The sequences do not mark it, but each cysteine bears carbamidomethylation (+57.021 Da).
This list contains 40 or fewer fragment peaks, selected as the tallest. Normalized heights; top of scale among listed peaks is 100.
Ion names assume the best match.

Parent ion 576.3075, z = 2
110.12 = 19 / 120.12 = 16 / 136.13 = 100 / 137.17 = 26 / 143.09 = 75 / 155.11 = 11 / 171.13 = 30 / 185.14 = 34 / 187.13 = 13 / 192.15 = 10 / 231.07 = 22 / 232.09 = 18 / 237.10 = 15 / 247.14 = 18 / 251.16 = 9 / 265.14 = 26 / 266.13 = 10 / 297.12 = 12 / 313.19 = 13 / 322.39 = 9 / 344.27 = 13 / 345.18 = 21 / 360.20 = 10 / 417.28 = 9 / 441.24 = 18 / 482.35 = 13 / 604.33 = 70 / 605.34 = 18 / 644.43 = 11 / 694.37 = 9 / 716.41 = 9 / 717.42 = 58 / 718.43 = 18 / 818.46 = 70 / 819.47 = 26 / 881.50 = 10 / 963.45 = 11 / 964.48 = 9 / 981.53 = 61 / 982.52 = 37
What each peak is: 136.13 -> Y immonium | 143.09 -> a2 | 171.13 -> b2 | 185.14 -> y1 | 313.19 -> y2 | 417.28 -> b4-H2O | 441.24 -> y3 | 604.33 -> y4 | 605.34 -> y4 13C | 717.42 -> y5 | 718.43 -> y5 13C | 818.46 -> y6 | 819.47 -> y6 13C | 981.53 -> y7 | 982.52 -> y7 13C
Best match: AVYTLYQQR(+10.01)
ID confidence: very strong
Modified residues: a heavy SILAC label on R9
Formula: C46[13C]6H80N10[15N]4O15
Order not shown by the fragments: A1-V2

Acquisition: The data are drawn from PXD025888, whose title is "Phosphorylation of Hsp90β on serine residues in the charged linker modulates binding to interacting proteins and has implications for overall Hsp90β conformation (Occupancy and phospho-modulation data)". Organism: Homo sapiens. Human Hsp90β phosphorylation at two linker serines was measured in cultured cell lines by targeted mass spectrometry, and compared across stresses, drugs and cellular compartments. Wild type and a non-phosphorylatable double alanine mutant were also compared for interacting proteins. Data were collected on Orbitrap Fusion. Fragments were measured at unit resolution, so match them within 0.5 m/z.